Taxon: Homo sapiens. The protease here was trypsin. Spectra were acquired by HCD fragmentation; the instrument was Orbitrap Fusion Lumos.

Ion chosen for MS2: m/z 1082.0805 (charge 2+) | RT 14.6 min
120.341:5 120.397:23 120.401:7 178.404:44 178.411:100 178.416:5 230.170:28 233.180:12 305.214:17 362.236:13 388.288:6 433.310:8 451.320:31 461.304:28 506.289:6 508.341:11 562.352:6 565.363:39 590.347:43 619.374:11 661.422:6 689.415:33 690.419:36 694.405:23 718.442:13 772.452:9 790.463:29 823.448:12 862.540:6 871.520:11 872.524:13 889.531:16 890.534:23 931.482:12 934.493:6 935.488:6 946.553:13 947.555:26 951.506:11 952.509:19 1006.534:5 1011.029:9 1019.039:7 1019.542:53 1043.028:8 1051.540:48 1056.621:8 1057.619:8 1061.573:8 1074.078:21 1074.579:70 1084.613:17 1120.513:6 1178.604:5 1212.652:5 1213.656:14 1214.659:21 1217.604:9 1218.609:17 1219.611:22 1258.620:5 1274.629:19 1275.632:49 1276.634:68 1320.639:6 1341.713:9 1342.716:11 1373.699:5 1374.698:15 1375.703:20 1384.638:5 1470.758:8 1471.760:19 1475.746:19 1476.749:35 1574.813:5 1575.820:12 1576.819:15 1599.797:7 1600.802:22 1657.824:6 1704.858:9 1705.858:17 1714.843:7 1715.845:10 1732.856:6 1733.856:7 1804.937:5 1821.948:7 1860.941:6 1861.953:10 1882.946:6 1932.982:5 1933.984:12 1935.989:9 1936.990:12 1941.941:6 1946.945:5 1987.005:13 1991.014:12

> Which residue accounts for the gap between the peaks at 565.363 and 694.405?
The separation is 129.042, consistent with glutamate (E) at residue mass 129.043.

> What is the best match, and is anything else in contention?
1. (+304.21)-GVEVTVGHEQEEGGK(+304.21) | very high, 99%

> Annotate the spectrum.
tag ion: 305.214
b1: 362.236
a2: 433.310
y1: 451.320
b2: 461.304
y2: 508.341
a3: 562.352
y3: 565.363
b3: 590.347
a4: 661.422
b4: 689.415
y4: 694.405
b5-H2O: 772.452
b5: 790.463
y5: 823.448
b6-H2O: 871.520
b6: 889.531
b7: 946.553
y6: 951.506
b9: 1212.652
y8: 1217.604
y9: 1274.629
y10: 1373.699

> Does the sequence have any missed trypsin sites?
It has none.

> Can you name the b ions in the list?
b1, b2, b3, b4, b5, b6, b7 and b9.